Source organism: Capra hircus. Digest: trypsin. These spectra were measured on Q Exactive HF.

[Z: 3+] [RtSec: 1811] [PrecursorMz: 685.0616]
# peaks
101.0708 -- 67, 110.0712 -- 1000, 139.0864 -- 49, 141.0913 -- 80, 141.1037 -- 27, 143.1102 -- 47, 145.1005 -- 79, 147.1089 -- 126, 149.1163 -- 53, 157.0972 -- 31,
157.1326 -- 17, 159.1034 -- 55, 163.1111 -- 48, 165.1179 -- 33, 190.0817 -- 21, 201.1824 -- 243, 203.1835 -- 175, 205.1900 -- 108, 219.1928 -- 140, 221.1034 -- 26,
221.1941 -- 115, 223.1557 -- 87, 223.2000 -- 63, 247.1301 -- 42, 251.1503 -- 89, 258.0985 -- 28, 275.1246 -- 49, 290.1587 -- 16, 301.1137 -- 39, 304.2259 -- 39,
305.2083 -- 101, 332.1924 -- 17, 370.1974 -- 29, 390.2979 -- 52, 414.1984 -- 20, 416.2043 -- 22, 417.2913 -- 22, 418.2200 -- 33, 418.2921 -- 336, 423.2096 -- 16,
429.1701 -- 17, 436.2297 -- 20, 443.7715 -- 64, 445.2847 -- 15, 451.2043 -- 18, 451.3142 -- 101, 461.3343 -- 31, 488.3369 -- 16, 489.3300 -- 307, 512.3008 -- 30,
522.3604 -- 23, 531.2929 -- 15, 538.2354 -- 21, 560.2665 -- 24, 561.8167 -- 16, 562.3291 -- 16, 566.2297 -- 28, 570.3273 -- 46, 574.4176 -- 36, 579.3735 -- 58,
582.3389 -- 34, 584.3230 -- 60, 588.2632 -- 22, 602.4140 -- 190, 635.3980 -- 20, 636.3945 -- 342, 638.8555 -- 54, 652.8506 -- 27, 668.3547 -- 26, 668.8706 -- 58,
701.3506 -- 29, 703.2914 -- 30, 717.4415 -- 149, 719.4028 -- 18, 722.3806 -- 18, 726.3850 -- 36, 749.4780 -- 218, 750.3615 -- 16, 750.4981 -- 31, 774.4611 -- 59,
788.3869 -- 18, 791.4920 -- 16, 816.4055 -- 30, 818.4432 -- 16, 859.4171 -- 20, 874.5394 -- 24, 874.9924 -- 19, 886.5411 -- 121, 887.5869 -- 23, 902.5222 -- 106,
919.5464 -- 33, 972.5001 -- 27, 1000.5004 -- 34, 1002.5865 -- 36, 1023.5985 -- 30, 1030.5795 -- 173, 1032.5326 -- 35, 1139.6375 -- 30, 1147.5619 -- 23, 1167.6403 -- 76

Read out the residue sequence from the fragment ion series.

The precursor ion at m/z 685.0616 carries charge 3+, so its neutral mass is 2052.163 Da.

y ions read from the C-terminal end; the starting point is water plus a proton (19.018):
y1 451.3142: +432.2964 = K(+304.21)
y 579.3735: +128.0593 = a mass that would fit Q, or A + G
y 636.3945: +57.0210 = G
y 749.4780: +113.0835 = L/I
y 886.5411: +137.0631 = H
y 1023.5985: +137.0574 = H
Taking the last y ion from MH+ leaves 1029.57 = a stretch of undetermined residues

b ions in order from the N-terminus, measured from a proton (1.007):
b1 418.2921: +417.2848 = L/I with the terminal +304.21
b2 489.3300: +71.0379 = A
b3 602.4140: +113.0840 = L/I
b4 717.4415: +115.0275 = D
b5 774.4611: +57.0196 = G
b6 902.5222: +128.0611 = Q
b7 1030.5795: +128.0573 = Q
b8 1167.6403: +137.0608 = H

The steps fix [iTRAQ8plex]-LALDGQQHHLG<128.0593>K[iTRAQ8plex], where a mass stands for residues that they leave open. I and L are not distinguished.

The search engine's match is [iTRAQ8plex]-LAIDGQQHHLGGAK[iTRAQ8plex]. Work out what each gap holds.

128.0593 = GA (calculated 128.059)
Peptide mass: 2052.169 Da (calculated).

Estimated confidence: 0.99
Peak labels: 101.0708 = Q immonium | 110.0712 = H immonium | 223.1557 = int HL-CO | 247.1301 = int HH-CO | 251.1503 = int HL | 275.1246 = int HH | 301.1137 = int DGQ | 305.2083 = intact tag | 390.2979 = a1 | 414.1984 = int IDGQ | 418.2921 = b1 | 429.1701 = int DGQQ | 443.7715 = y6++ | 451.2043 = int GQQH | 451.3142 = y1 | 461.3343 = a2 | 489.3300 = b2 | 512.3008 = y7++ | 574.4176 = a3 | 579.3735 = y3 | 584.3230 = b8++ | 602.4140 = b3 | 636.3945 = y4 | 652.8506 = b9++ | 668.8706 = y10++ | 717.4415 = b4 | 726.3850 = y11++ | 749.4780 = y5 | 774.4611 = b5 | 818.4432 = y13++ | 886.5411 = y6 | 902.5222 = b6 | 1002.5865 = a7 | 1023.5985 = y7 | 1030.5795 = b7 | 1139.6375 = a8 | 1167.6403 = b8